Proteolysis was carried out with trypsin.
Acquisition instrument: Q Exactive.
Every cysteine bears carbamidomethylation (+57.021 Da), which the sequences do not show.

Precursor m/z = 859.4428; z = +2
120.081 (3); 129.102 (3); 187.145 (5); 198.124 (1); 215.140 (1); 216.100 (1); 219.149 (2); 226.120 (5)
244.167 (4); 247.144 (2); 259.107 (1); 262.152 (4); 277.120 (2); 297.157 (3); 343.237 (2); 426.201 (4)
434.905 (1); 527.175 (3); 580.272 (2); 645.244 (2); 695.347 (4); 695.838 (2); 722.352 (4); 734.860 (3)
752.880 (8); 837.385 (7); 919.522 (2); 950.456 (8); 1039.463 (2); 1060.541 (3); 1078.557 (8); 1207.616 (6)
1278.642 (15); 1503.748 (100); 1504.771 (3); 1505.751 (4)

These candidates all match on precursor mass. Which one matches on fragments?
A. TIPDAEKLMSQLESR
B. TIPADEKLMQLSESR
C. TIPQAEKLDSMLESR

Chosen: C (TIPQAEKLDSMLESR). Matches among the b and y ions: 3 for A, 3 for B and 9 for C.

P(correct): 99%
Fragment matches:
262.152,y2
722.352,y6
837.385,y7
950.456,y8
1078.557,y9
1207.616,y10
1278.642,y11
1503.748,y13
215.140,b2
1060.541,y9-H2O
695.347,y12-NH3++
187.145,a2
198.124,internal PQ-CO
226.120,internal PQ
297.157,internal PQA
426.201,internal PQAE